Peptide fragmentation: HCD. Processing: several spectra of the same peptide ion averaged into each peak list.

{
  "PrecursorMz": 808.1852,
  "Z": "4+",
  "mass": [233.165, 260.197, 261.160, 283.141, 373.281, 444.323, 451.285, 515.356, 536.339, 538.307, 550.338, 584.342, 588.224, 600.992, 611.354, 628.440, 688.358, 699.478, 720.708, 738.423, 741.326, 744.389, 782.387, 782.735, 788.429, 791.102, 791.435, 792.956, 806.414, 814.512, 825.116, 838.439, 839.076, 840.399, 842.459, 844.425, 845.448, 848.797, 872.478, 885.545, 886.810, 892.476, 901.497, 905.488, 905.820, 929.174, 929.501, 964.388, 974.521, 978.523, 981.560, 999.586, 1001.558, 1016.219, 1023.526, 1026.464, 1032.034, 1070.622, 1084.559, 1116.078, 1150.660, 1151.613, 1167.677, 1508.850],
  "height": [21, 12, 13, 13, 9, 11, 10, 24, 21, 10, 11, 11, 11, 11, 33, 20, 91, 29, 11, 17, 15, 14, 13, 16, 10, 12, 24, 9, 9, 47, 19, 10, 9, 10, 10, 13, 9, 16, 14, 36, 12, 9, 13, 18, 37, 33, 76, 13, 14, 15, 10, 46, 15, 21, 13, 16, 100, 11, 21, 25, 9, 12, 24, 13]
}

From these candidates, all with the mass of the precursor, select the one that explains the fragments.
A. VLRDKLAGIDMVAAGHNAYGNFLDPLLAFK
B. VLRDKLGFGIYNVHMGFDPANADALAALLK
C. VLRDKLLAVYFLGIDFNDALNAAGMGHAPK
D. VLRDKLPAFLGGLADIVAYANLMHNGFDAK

Answer B: VLRDKLGFGIYNVHMGFDPANADALAALLK.

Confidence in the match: 0.99
Ions assigned:
ion	m/z
y2	260.197
y3	373.281
y4	444.323
y5	515.356
y6	628.440
y7	699.478
y8	814.512
y9	885.545
y10	999.586
y11	1070.622
y12	1167.677
y12++	584.342
b10++	550.338
b13++	738.423
b14+++	538.307
b15++	872.478
b16+++	600.992
b17++	974.521
b18++	1032.034
b18+++	688.358
b19+++	720.708
b20++	1116.078
b20+++	744.389
b23+++	844.425
y12-NH3	1150.660
b16-NH3++	892.476
b18-NH3++	1023.526
internal PAN	283.141